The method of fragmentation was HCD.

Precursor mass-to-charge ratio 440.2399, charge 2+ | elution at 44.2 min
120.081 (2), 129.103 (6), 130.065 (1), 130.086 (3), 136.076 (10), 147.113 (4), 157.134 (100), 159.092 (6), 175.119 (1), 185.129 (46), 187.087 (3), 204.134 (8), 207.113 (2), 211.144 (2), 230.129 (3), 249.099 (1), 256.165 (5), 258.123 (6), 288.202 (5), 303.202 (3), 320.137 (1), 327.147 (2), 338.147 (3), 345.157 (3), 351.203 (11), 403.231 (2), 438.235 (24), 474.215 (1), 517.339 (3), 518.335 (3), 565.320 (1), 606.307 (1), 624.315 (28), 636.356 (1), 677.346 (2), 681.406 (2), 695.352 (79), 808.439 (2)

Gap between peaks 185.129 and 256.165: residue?
The separation is 71.036, consistent with alanine (A) at residue mass 71.037.

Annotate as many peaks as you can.
y1 +K = 147.113; y2 +G = 204.134; y3 +F = 351.203; y4 +S = 438.235; y5 +W = 624.315; y6 +A = 695.352; y7 +L = 808.439; b2 +AL = 185.129; b3 +A = 256.165; y1-H2O = 129.103; y1-NH3 = 130.086; y5-H2O = 606.307; y6-H2O = 677.346; a2 = 157.134; internal AW-CO = 230.129; internal AW = 258.123; internal AWS-H2O = 327.147; internal AWS = 345.157; immonium F = 120.081; immonium W = 159.092

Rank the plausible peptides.
ALAWSFGK
How sure: 99%

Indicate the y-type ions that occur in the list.
y1, y2, y3, y4, y5, y6 and y7.

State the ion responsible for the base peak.
The annotation at m/z 157.134 is a2, which stands for the first 2 residues (AL), charge 1+, minus CO.

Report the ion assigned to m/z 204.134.
Ion: y2. m/z: 204.134. Corresponds to the last 2 residues (GK), charge 1+.

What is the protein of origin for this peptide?
Disintegrin and metalloproteinase domain-containing protein 30 (ADAM30, Q9UKF2), residues 304 to 311.